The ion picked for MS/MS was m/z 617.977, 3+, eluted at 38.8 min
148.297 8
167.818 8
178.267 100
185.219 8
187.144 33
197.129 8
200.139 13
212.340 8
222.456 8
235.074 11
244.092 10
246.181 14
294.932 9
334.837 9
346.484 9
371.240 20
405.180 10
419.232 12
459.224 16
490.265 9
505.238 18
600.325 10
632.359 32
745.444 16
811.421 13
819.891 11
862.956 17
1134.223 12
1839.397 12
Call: TIRPM[Oxidation]DM[Oxidation]ETIEASVVK
Confidence in the match: strong
Elemental formula: C77H134N20O28S2 | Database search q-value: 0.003 | From protein: Pyruvate dehydrogenase E1 component subunit beta (PDHB, A0A2I3MKY6) | Order not shown by the fragments: T1-R3, P4-T9, E11-V14, V15-K16
Marked peaks: 187.14 a(2); 197.13 b(2)-H2O; 246.18 y(2); 371.24 b(3); 632.36 y(6); 745.44 y(7)

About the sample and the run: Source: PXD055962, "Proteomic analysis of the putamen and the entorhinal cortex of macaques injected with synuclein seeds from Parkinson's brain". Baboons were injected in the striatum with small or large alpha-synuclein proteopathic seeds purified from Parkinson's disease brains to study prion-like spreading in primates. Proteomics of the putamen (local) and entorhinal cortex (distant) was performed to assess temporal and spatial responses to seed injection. Experimental condition: organism: Papio (baboon). Digestion was done with trypsin. The peptide ions were fragmented by HCD; the mass spectrometer was Orbitrap Fusion Lumos.